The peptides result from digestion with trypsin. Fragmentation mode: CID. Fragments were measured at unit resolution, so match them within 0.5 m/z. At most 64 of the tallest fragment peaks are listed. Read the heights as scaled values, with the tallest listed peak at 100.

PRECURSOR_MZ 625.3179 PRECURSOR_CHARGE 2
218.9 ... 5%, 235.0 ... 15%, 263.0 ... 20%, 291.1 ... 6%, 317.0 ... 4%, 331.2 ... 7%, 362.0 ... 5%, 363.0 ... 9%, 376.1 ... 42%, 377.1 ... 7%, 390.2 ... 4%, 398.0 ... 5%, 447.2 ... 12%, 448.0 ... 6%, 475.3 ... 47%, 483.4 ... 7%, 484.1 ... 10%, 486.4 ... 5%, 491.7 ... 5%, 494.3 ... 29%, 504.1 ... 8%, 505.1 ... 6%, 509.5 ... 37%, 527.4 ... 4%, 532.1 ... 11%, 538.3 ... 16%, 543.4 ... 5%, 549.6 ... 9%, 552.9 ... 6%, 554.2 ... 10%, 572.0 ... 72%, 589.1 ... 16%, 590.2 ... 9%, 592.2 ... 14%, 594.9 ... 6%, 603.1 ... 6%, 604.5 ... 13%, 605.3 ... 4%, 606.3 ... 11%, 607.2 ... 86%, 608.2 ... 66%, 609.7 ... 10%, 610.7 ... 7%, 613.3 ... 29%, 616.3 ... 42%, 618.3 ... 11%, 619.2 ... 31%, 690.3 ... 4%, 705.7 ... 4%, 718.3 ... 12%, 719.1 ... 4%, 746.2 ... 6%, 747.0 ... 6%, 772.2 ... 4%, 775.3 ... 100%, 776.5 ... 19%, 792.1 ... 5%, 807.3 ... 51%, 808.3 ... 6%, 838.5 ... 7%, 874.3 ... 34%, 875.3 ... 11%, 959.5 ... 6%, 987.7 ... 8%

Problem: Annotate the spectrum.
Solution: y3 +GSK (291.1); y4 +V (390.2); y5 +N (504.1); y6 +D (619.2); y7 +V (718.3); y8 +G (775.3); y9 +V (874.3); y10 +L (987.7); y10 2+ (494.3); b2 +C(+45.99)L (263.0); b3 +L (376.1); b4 +V (475.3); b5 +G (532.1); b7 +VD (746.2); b9 +NV (959.5); b6-H2O (613.3); a2 (235.0); a4 (447.2); parent-H2O 2+ (616.3); b3 M+1 (377.1); y8 M+1 (776.5); y9 M+1 (875.3)

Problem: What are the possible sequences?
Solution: C(+45.99)LLVGVDNVGSK
Probability correct: 99%

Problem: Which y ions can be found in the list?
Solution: y3, y4, y5, y6, y7, y8, y9 and y10.

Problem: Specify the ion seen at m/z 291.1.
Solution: Identity of m/z 291.1: y3 - the last 3 residues (GSK), charge 1+.